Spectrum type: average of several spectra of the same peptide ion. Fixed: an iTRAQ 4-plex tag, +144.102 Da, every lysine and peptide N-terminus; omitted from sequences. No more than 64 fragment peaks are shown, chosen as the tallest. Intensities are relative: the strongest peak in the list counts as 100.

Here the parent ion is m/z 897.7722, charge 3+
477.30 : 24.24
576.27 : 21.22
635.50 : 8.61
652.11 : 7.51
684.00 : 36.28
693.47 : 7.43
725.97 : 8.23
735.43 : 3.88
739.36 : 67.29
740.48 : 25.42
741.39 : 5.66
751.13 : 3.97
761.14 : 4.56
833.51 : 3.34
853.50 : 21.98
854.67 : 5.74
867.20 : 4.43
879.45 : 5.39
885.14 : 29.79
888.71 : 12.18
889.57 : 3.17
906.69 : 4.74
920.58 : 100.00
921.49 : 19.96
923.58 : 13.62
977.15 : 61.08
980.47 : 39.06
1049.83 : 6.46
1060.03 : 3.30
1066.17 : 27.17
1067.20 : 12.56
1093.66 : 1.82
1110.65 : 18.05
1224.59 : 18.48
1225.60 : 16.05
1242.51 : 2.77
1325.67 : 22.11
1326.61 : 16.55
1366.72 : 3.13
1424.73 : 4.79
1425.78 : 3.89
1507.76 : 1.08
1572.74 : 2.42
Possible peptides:
- ATEDKSAEM(ox)VTDEGAIYVTSNR [99%]
Modifications: oxidation on M9
Protein's organism: Arabidopsis thaliana
What each peak is:
477.30 : 24.24 [y4]
576.27 : 21.22 [y5]
635.50 : 8.61 [?]
652.11 : 7.51 [?]
684.00 : 36.28 [b10++]
693.47 : 7.43 [?]
725.97 : 8.23 [?]
735.43 : 3.88 [?]
739.36 : 67.29 [y6]
740.48 : 25.42 [y6 iso1]
741.39 : 5.66 [?]
751.13 : 3.97 [?]
761.14 : 4.56 [?]
833.51 : 3.34 [b5]
853.50 : 21.98 [?]
854.67 : 5.74 [?]
867.20 : 4.43 [?]
879.45 : 5.39 [?]
885.14 : 29.79 [b14++]
888.71 : 12.18 [?]
889.57 : 3.17 [?]
906.69 : 4.74 [?]
920.58 : 100.00 [b15++ or b6]
921.49 : 19.96 [?]
923.58 : 13.62 [y8]
977.15 : 61.08 [b16++]
980.47 : 39.06 [y9]
1049.83 : 6.46 [?]
1060.03 : 3.30 [?]
1066.17 : 27.17 [y18++]
1067.20 : 12.56 [?]
1093.66 : 1.82 [?]
1110.65 : 18.05 [?]
1224.59 : 18.48 [y11]
1225.60 : 16.05 [y11 iso1]
1242.51 : 2.77 [?]
1325.67 : 22.11 [y12]
1326.61 : 16.55 [y12 iso1]
1366.72 : 3.13 [b10]
1424.73 : 4.79 [y13]
1425.78 : 3.89 [y13 iso1]
1507.76 : 1.08 [?]
1572.74 : 2.42 [?]

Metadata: Sample source (organism): Arabidopsis thaliana. MS2 fragmentation method: CID. Low-resolution MS/MS; allow 0.5 m/z on fragment masses.